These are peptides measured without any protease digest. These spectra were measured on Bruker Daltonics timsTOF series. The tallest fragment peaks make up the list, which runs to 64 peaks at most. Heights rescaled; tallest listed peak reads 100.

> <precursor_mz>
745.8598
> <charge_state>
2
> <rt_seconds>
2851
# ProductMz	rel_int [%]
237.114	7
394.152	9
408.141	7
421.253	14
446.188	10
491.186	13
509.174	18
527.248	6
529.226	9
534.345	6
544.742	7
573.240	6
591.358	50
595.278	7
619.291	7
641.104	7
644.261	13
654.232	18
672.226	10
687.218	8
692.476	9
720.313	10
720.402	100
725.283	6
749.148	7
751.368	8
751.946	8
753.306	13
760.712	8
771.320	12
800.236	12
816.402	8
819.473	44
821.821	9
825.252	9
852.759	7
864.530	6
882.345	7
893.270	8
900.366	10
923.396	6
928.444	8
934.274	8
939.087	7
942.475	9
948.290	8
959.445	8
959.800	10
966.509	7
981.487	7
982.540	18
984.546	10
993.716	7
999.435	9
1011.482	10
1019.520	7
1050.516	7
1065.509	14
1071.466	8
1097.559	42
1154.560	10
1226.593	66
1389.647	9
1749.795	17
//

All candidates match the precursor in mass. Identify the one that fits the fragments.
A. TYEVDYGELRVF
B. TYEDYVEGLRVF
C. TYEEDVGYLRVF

Choice B (TYEDYVEGLRVF). Matched b and y ions per candidate: 8 for A, 14 for B and 6 for C.

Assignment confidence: 0.99
Ions assigned: 720.402 = y6 | 1226.593 = b10 | 591.358 = y5 | 819.473 = y7 | 1097.559 = y9 | 509.174 = b4 | 654.232 = b5-H2O | 982.540 = y8 | 421.253 = y3 | 644.261 = a5 | 753.306 = b6-H2O | 491.186 = b4-H2O | 771.320 = b6 | 672.226 = b5 | 900.366 = b7 | 394.152 = b3 | 1389.647 = y11 | 237.114 = a2 | 882.345 = b7-H2O | 408.141 = int YED | 534.345 = y4